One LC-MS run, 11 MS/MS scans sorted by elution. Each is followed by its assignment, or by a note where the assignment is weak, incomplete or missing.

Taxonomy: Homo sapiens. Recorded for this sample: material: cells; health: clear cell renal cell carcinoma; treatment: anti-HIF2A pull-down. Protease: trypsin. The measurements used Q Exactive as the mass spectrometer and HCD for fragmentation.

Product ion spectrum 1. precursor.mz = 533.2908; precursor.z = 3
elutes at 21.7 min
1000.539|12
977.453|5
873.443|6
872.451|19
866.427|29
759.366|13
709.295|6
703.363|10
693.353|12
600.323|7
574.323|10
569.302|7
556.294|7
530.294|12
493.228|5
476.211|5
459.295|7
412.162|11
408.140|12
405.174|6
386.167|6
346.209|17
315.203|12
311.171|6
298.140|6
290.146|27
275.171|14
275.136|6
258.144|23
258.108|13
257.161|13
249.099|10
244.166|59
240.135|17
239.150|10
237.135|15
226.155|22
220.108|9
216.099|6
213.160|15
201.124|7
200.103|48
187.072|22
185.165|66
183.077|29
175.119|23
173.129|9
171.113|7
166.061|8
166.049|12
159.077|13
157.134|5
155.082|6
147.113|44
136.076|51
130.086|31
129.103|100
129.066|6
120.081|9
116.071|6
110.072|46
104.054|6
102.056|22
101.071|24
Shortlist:
1) VLGEAQKLNDSQAPK (99%)
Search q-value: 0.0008
Neutral mass: 1596.851 Da
Interpreted peaks:
ion	m/z
y1	147.113
y2	244.166
y3	315.203
y5	530.294
y7	759.366
y8	872.451
y9	1000.539
y11(2+)	600.323
y13(2+)	693.353
b2	213.160
y1-H2O	129.103
y1-NH3	130.086
y2-H2O	226.155
y10-NH3(2+)	556.294
b11-H2O(2+)	569.302
a2	185.165
GEA internal	258.108
GEAQ internal	386.167
Imm-Q	101.071
Imm-E	102.056

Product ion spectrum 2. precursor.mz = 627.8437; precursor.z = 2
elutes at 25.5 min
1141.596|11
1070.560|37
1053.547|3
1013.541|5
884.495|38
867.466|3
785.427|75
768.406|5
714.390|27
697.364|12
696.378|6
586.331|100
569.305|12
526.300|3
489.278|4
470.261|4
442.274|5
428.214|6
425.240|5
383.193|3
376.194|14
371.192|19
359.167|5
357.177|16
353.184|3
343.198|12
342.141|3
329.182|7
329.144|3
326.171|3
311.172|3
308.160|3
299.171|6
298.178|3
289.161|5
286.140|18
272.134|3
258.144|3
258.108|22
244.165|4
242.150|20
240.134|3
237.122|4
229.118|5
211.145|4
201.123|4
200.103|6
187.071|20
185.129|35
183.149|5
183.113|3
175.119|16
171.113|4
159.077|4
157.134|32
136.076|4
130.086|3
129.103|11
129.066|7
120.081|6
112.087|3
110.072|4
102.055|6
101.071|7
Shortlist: unassigned
Neutral mass: 1253.673 Da

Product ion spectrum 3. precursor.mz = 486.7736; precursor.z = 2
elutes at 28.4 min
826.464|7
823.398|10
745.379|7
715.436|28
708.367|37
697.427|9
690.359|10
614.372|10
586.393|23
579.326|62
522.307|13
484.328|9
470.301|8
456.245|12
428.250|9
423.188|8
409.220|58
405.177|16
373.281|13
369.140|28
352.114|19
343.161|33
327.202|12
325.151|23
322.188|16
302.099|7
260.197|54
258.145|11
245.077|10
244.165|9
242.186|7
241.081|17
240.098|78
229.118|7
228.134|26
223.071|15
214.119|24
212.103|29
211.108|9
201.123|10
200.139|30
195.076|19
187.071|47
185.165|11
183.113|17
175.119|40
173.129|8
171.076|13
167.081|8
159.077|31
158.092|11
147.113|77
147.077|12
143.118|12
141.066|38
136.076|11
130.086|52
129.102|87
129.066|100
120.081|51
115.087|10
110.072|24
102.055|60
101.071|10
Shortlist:
1) EQEVNILK (90%)
Neutral mass: 971.533 Da
Interpreted peaks:
ion	m/z
y1	147.113
y2	260.197
y3	373.281
y4(2+)	244.165
y5	586.393
y6	715.436
y1-H2O	129.102
y1-NH3	130.086
y2-H2O	242.186
y4-NH3	470.301
y6-H2O	697.427
y7-NH3	826.464
b2-H2O	240.098
b2-NH3	241.081
b3-H2O	369.140
a1	102.055
EVN-H2O internal	325.151
VNI internal	327.202
EVN internal	343.161
EVNI internal	456.245
Imm-Q	101.071

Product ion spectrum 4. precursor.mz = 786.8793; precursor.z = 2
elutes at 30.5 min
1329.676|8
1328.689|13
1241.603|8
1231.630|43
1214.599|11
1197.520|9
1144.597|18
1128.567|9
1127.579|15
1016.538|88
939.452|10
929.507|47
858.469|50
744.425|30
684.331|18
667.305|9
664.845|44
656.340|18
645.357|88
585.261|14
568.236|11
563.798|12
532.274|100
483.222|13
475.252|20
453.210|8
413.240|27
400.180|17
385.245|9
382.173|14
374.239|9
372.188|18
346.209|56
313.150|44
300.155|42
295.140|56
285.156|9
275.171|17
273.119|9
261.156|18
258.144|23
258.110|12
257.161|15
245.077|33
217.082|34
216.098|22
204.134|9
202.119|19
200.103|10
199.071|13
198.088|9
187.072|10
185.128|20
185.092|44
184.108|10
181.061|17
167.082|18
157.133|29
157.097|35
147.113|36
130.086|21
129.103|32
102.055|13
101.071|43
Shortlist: unknown
Neutral mass: 1571.744 Da

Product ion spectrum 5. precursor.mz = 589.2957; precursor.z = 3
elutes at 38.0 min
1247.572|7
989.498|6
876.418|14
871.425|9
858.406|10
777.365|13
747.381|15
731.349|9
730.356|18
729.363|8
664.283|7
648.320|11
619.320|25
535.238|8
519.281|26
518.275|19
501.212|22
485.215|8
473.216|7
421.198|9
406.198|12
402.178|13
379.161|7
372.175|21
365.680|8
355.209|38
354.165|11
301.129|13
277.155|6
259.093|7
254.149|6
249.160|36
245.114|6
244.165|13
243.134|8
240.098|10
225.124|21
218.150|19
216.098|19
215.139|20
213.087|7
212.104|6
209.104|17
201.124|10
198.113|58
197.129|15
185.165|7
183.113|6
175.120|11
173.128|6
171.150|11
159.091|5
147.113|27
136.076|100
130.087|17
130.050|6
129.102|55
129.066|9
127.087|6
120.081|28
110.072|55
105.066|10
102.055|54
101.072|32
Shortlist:
1) LYK[+114.0317]EELEQTYHAK (90%)
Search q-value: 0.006
Neutral mass: 1764.865 Da
Interpreted peaks:
ion	m/z
y1	147.113
y2	218.150
y3	355.209
y4	518.275
y5	619.320
y6	747.381
y7	876.418
y8	989.498
b2	277.155
b3	519.281
b4	648.320
b5	777.365
y1-H2O	129.102
y1-NH3	130.087
y2-NH3	201.124
y6-H2O	729.363
y6-NH3	730.356
y6-NH3(2+)	365.680
y7-H2O	858.406
a2	249.160
HA internal	209.104
EL-CO internal	215.139
EL-H2O internal	225.124
EL internal	243.134
EE internal	259.093
YH internal	301.129
K[+114.0317]E-H2O internal	354.165
K[+114.0317]E internal	372.175
TYH internal	402.178
YK[+114.0317] internal	406.198
TYHA internal	473.216
YK[+114.0317]E internal	535.238
YK[+114.0317]EE internal	664.283
Imm-Q	101.072
Imm-E	102.055
Imm-H	110.072
Imm-Y	136.076

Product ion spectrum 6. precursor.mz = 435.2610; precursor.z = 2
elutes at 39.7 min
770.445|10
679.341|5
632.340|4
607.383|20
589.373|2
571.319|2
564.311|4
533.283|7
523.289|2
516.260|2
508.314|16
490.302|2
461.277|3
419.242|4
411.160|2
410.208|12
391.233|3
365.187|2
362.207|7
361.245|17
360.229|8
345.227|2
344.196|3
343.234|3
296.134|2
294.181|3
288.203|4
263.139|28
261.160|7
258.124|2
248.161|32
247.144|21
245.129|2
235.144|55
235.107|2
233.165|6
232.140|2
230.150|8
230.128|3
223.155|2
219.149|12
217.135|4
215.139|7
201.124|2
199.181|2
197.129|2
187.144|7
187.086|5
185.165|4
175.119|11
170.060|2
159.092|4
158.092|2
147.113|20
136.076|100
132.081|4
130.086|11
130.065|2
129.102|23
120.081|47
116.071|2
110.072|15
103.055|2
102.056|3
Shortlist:
1) VYVFLTK (99%)
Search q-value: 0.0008
Neutral mass: 868.507 Da
Interpreted peaks:
ion	m/z
y1	147.113
y2	248.161
y3	361.245
y4	508.314
y5	607.383
y6	770.445
b2	263.139
b3	362.207
y1-H2O	129.102
y1-NH3	130.086
y2-H2O	230.150
y3-H2O	343.234
y4-H2O	490.302
y5-H2O	589.373
b2-H2O	245.129
b3-H2O	344.196
a2	235.144
LT-CO internal	187.144
LT-H2O internal	197.129
LT internal	215.139
VF-CO internal	219.149
FL-CO internal	233.165
VF internal	247.144
FL internal	261.160
VFL internal	360.229
YVF internal	410.208
VFLT internal	461.277
YVFL internal	523.289
Imm-F	120.081
Imm-Y	136.076

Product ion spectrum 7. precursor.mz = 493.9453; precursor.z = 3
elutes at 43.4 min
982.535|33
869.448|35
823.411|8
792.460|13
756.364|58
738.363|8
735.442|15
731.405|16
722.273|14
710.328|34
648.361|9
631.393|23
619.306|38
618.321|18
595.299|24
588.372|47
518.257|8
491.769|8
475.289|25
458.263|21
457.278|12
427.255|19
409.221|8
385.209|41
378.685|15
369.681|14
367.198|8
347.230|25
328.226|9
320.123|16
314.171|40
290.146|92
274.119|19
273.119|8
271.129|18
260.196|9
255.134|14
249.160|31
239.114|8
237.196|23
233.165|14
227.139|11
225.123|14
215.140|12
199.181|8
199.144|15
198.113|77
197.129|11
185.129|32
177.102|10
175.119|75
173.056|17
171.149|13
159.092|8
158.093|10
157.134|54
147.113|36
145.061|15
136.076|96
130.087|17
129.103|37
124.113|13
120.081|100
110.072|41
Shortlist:
1) LAAK[+114.0317]LIHTLDDR (90%)
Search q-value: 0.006
Neutral mass: 1478.814 Da
Interpreted peaks:
ion	m/z
y1	175.119
y2	290.146
y4	518.257
y5	619.306
y6	756.364
y6(2+)	378.685
y7	869.448
y8	982.535
y8(2+)	491.769
b2	185.129
y1-NH3	158.093
y2-NH3	273.119
y6-H2O(2+)	369.681
a2	157.134
AAK[+114.0317] internal	385.209
AK[+114.0317]L internal	427.255
Imm-H	110.072

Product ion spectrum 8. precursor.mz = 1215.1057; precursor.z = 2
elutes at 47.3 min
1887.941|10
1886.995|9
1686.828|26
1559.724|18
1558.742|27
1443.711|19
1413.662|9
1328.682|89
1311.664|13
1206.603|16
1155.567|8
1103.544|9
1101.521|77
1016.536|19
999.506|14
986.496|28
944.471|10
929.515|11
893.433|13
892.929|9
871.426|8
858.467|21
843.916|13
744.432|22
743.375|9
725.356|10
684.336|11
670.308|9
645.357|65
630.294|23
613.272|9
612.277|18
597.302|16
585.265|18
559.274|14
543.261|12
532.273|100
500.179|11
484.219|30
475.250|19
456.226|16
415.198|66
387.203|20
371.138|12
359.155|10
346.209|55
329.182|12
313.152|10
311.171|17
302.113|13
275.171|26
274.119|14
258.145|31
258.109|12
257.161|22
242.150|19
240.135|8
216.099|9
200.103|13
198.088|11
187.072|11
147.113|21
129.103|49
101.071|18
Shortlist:
1) N[-17.0265]GFIQSLKDDPSQSANVLGEAQK (70%)
2) something else (30%)
Neutral mass: 2428.197 Da
Interpreted peaks:
ion	m/z
y1	147.113
y2	275.171
y3	346.209
y4	475.250
y5	532.273
y6	645.357
y7	744.432
y8	858.467
y9	929.515
y10	1016.536
y13	1328.682
y14	1443.711
y15	1558.742
y16	1686.828
y16(2+)	843.916
b3	302.113
b4	415.198
b5	543.261
b6	630.294
b7	743.375
b9	986.496
b10	1101.521
b13	1413.662
b17(2+)	892.929
y1-H2O	129.103
y2-H2O	257.161
y2-NH3	258.145
y3-NH3	329.182
y10-NH3	999.506
y13-NH3	1311.664
b6-H2O	612.277
b7-H2O	725.356
a3	274.119
a4	387.203
p-NH3(2+)	1206.603
GE internal	187.072
QS-H2O internal	198.088
AQ internal	200.103
QS internal	216.099
IQ internal	242.150
GEA internal	258.109
PSQ internal	313.152
KDD internal	359.155
PSQSAN internal	585.265
Imm-Q	101.071
b17(2+)+i	893.433

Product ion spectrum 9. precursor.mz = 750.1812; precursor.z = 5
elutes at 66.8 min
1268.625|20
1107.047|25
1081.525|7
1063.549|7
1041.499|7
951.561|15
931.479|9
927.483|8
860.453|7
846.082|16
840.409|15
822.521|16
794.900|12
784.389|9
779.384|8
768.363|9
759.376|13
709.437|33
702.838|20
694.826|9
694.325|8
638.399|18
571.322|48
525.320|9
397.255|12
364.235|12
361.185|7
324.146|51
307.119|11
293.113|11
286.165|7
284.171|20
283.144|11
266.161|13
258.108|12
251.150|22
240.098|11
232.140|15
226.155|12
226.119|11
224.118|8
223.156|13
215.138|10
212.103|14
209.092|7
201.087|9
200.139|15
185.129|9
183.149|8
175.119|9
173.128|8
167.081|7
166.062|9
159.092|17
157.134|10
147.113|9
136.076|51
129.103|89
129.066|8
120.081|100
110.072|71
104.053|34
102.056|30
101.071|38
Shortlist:
1) WHSSARPPGDALELAYADRLEAEMQELAIQLHK via the M+1 peak (80%)
2) WHSSARPPGDALELAYADRLEAEMQ[+0.9840]ELAIQLHK (10%)
A deamidated peptide is hard to tell from a heavier isotope of the unmodified one.
Neutral mass: 3745.870 Da (M+1 peak)
Interpreted peaks, assuming the first:
ion	m/z
y1	147.113
y2	284.171
y3	397.255
y4	525.320
y5	638.399
y6	709.437
y7	822.521
y8	951.561
b2	324.146
b13(2+)	702.838
b14(2+)	759.376
b15(2+)	794.900
b21(3+)	779.384
b23(2+)	1268.625
b23(3+)	846.082
y1-H2O	129.103
y2-H2O	266.161
b13-NH3(2+)	694.325
Imm-Q	101.071
Imm-E	102.056
Imm-M	104.053
Imm-H	110.072
Imm-Y	136.076
Imm-W	159.092
b13-NH3(2+)+i	694.826

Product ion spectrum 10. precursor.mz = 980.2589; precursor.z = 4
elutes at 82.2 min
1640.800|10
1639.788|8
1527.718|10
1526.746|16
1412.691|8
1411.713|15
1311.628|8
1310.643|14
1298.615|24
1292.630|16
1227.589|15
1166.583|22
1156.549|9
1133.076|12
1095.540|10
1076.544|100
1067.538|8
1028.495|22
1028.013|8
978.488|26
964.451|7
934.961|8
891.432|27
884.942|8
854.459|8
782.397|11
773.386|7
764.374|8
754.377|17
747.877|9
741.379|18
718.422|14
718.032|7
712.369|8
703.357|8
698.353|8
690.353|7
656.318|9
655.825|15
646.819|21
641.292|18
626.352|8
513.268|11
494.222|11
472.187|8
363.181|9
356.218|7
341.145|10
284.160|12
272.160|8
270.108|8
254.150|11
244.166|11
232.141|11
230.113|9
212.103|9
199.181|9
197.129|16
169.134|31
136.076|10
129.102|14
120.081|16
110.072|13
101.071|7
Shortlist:
1) EGTAMLLEHLAGSLASAIPVSTQLDIAAQHHLFMMGR via the M+1 peak (99%)
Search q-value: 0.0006
Neutral mass: 3917.006 Da (M+1 peak)
Interpreted peaks:
ion	m/z
y2	232.141
y3	363.181
y4	494.222
y5	641.292
y6	754.377
y7	891.432
y8	1028.495
y9	1156.549
y10	1227.589
y11	1298.615
y12	1411.713
y13	1526.746
y16(2+)	934.961
y17(2+)	978.488
y18(2+)	1028.013
y19(2+)	1076.544
y19(3+)	718.032
y20(2+)	1133.076
b10	1095.540
b11	1166.583
b13	1310.643
b13(2+)	655.825
b14(2+)	712.369
b15(2+)	747.877
y19-H2O(2+)	1067.538
b3-H2O	270.108
b4-H2O	341.145
b5-H2O	472.187
b7-H2O	698.353
b9-H2O	964.451
b13-H2O	1292.630
b13-H2O(2+)	646.819
b14-H2O(2+)	703.357
b16-H2O(2+)	782.397
PV-CO internal	169.134
PV internal	197.129
TQ-H2O internal	212.103
TQ internal	230.113
SLA-H2O internal	254.150
SLA internal	272.160
PVS internal	284.160
LLE internal	356.218
PVSTQ internal	513.268
PVSTQL internal	626.352
Imm-Q	101.071
Imm-H	110.072
Imm-F	120.081

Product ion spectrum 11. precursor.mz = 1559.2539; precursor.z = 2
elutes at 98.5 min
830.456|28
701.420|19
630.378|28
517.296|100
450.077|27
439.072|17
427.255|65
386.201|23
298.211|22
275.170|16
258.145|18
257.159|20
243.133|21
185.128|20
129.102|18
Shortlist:
1) ALLEMTEEVDYDVDSYATQLEAILEQK via the M+1 peak (90%)
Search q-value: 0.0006
Neutral mass: 3116.493 Da (M+1 peak)
Interpreted peaks:
ion	m/z
y2	275.170
y4	517.296
y5	630.378
y6	701.420
y7	830.456
b2	185.128
b3	298.211
b4	427.255
y1-H2O	129.102
y2-H2O	257.159
y2-NH3	258.145
y3-H2O	386.201
LE internal	243.133